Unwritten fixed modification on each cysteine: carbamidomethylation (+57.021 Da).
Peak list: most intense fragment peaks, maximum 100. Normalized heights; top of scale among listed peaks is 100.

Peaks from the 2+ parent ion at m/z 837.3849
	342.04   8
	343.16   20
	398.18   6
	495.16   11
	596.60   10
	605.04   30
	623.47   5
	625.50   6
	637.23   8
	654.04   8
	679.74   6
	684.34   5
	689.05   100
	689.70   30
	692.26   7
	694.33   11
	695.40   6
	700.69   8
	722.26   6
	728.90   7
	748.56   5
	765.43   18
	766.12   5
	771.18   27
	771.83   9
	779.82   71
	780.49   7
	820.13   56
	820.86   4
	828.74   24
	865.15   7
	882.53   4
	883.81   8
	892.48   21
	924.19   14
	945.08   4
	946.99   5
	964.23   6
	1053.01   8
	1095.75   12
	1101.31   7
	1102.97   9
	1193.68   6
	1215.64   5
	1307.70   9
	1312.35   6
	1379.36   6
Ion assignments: 342.04 (y2), 637.23 (y5), 1095.75 (y11), 625.50 (y13++), 654.04 (y14++), 689.70 (y15++), 343.16 (y3-H3PO4), 596.60 (y6-H3PO4), 882.53 (y10-H3PO4), 605.04 (y14-H3PO4++), 689.05 (y16-H3PO4++), 728.90 (y16-H2O++), 1215.64 (b15-H2O), 694.33 (b8 or y6), 765.43 (y7 or b9), 892.48 (b11-NH3 or y9-NH3), 828.74 (prec-H2O++)
Proposed peptide: QAPAGPGDAGSAGPVVS[+79.9663]R (fair) / QAPAGPGDAGS[+79.9663]AGPVVSR (speculative)

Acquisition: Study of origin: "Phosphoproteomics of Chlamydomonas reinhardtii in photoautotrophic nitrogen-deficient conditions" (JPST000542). Protease used: trypsin. Spectrometer: LTQ Orbitrap. Expect fragment mass errors of up to 0.5 m/z.